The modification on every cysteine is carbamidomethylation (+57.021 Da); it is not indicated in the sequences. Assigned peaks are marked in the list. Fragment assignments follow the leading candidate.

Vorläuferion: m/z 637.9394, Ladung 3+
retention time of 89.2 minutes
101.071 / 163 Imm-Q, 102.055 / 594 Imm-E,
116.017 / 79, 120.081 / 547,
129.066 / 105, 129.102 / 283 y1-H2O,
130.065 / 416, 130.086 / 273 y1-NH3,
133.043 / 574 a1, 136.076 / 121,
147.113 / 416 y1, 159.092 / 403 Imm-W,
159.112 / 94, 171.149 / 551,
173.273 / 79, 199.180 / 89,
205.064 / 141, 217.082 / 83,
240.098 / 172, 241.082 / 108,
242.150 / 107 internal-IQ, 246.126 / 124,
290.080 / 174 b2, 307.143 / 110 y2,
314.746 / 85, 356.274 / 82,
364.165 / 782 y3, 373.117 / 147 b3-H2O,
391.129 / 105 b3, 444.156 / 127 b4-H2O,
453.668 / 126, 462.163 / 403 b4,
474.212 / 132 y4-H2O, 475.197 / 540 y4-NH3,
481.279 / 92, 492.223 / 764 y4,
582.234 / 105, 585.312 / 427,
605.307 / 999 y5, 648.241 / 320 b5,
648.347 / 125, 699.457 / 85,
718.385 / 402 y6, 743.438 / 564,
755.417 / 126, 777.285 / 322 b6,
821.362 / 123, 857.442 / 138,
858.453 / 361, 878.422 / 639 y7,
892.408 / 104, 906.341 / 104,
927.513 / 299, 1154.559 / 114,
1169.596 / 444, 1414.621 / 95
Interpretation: CETAWEEQCIIQGCK (prob. 0.99)
Modified residues: only the fixed ones | Formula: C78H122N22O28S3 | Monoisotopic mass: 1910.7961 Da | Error: +0.1 ppm | Share of listed intensity explained: 58% | Backbone bonds with an ion: 12 of 14 | Source protein: Isoamyl acetate-hydrolyzing esterase 1 homolog (IAH1, Q2TAA2) | Location: 137-151 | Measured neutral mass: 1910.796 Da | Residues whose order the peaks leave open: C1-E2, E7-Q8

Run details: Material from Homo sapiens was analysed. Fragmentation used: HCD.